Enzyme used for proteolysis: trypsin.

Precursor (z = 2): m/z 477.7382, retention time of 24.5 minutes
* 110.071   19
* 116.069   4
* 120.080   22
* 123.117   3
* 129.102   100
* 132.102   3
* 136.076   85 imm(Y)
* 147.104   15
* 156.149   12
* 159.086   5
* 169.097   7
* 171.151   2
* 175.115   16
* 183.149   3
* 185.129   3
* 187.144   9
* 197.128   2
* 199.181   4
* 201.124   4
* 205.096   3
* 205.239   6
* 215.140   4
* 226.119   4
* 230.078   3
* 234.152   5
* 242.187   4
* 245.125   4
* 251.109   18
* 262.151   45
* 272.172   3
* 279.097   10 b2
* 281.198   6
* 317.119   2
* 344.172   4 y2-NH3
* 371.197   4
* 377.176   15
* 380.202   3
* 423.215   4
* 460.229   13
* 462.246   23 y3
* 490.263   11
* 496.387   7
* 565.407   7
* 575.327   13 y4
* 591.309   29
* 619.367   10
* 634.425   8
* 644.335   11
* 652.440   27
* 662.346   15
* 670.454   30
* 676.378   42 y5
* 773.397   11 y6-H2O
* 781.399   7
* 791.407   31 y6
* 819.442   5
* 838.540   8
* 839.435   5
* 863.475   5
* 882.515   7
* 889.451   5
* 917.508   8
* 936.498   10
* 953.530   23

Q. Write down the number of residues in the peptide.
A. Length: 7 residues.

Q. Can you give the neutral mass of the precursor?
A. Using (m/z − 1.00728) × 2, the mass is 953.462 Da.

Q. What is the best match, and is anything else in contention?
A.
1) YDTITWR - 95%

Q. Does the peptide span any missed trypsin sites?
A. No, none.

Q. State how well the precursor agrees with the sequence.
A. The computed m/z is 477.7376; the error is therefore +1.2 ppm.

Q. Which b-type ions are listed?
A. b2.